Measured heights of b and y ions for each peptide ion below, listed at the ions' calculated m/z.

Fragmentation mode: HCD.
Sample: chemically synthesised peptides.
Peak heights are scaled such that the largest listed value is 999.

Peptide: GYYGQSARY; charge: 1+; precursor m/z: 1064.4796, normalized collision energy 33
221.092	395	b2+
338.182	214	y2+
384.155	567	b3+
409.219	227	y3+
441.177	363	b4+
496.251	247	y4+
569.235	169	b5+
624.310	81	y5+
656.267	234	b6+
681.331	235	y6+
727.305	135	b7+
844.395	213	y7+
883.406	999	b8+

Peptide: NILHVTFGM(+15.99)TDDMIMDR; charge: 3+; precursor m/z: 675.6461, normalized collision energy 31
175.119	704	y1+
228.134	430	b2+
290.146	144	y2+
421.186	835	y3+
478.277	252	b4+
534.270	928	y4+
577.346	326	b5+
665.311	730	y5+
678.393	285	b6+
680.814	117	b12++
780.338	999	y6+
882.483	659	b8+
895.365	636	y7+
996.412	622	y8+
1029.519	154	b9+

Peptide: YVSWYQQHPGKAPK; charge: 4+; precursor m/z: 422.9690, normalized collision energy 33
122.586	4	y2++
147.113	269	y1+
244.166	891	y2+
263.139	433	b2+
299.190	122	y6++
315.203	286	y3+
350.171	179	b3+
367.719	91	y7++
431.748	39	y8++
443.298	46	y4+
495.778	68	y9++
500.319	137	y5+
509.269	28	y13+++
536.250	16	b4+
577.309	428	y10++
597.372	999	y6+
670.349	39	y11++
699.314	10	b5+
713.865	27	y12++
734.431	138	y7+
862.489	56	y8+
990.548	17	y9+
1153.611	15	y10+

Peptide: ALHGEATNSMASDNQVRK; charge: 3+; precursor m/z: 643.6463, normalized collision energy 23
147.113	19	y1+
185.128	30	b2+
322.187	441	b3+
322.696	186	y5++
379.209	30	b4+
441.209	52	b9++
459.244	26	y8++
506.729	26	b10++
508.251	44	b5+
542.248	34	b11++
675.825	62	y12++
711.344	79	y13++
775.865	127	y14++
794.379	22	b8+
804.376	999	y15++
846.443	150	y7+
872.905	252	y16++
881.411	129	b9+
917.480	160	y8+
1048.520	28	y9+
1285.548	23	b13+

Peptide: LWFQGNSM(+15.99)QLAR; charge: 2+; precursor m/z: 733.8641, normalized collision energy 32
175.119	147	y1+
246.156	132	y2+
300.171	999	b2+
359.240	88	y3+
447.239	81	b3+
487.299	71	y4+
510.748	21	y9++
584.282	43	y10++
634.334	67	y5+
677.322	17	y11++
721.366	125	y6+
835.409	128	y7+
892.431	865	y8+
1020.489	426	y9+
1167.557	689	y10+

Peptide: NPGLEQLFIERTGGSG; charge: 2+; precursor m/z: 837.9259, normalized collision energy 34
163.071	26	y2+
212.103	601	b2+
220.093	21	y3+
269.124	356	b3+
382.208	128	b4+
511.251	94	b5+
534.263	254	y6+
639.310	63	b6+
663.306	329	y7+
752.394	44	b7+
776.390	499	y8+
780.904	207	y15++
899.462	26	b8+
923.458	999	y9+
1036.542	596	y10+
1164.601	586	y11+
1293.643	664	y12+
1406.727	240	y13+
1463.749	245	y14+

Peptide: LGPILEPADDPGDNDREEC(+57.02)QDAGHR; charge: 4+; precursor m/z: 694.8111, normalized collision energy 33
171.113	19	b2+
175.119	102	y1+
220.622	18	y4++
268.166	161	b3+
312.178	10	y2+
369.199	72	y3+
381.250	122	b4+
422.180	13	y7++
440.236	243	y4+
494.334	72	b5+
496.208	12	y12+++
555.263	94	y5+
585.908	465	y15+++
623.376	145	b6+
624.250	26	y16+++
629.273	79	y10++
683.322	28	y6+
686.787	29	y11++
718.623	367	y19+++
743.808	149	y12++
791.466	10	b8+
801.321	100	y13++
829.832	266	y14++
843.353	28	y7+
878.359	999	y15++
935.872	100	y16++
972.395	8	y8+
993.386	128	y17++
1021.520	25	b10+
1028.904	95	y18++
1077.431	88	y19++
1141.952	10	y20++

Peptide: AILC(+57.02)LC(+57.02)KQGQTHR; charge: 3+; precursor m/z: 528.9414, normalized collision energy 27
175.119	54	y1+
185.128	200	b2+
298.213	35	b3+
413.226	29	y3+
427.733	31	y7++
458.243	21	b4+
507.749	114	y8++
541.284	14	y4+
564.291	207	y9++
598.306	64	y5+
644.306	559	y10++
700.848	999	y11++
705.853	10	b12++
726.364	51	y6+
757.390	48	y12++
854.459	23	y7+
1014.490	9	y8+

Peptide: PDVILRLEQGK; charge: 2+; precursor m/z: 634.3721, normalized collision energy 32
147.113	186	y1+
204.134	433	y2+
213.087	999	b2+
312.155	737	b3+
332.193	193	y3+
347.716	20	b6++
404.258	10	b7++
422.256	12	y7++
425.239	152	b4+
461.235	73	y4+
468.779	35	b8++
478.798	40	y8++
528.332	775	y9++
532.809	46	b9++
538.324	39	b5+
561.319	24	b10++
574.320	105	y5+
585.846	177	y10++
694.425	151	b6+
730.421	216	y6+
807.509	77	b7+
843.505	531	y7+
936.551	390	b8+
956.589	478	y8+
1055.657	297	y9+
1064.610	259	b9+
1121.631	141	b10+
1170.684	325	y10+

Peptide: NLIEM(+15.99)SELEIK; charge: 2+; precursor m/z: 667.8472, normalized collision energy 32
147.113	181	y1+
228.134	999	b2+
260.197	267	y2+
341.218	444	b3+
389.239	128	y3+
433.220	16	y7++
470.261	21	b4+
497.742	19	y8++
502.324	180	y4+
554.284	90	y9++
631.366	75	y5+
718.398	259	y6+
865.434	371	y7+
994.476	857	y8+
1107.560	581	y9+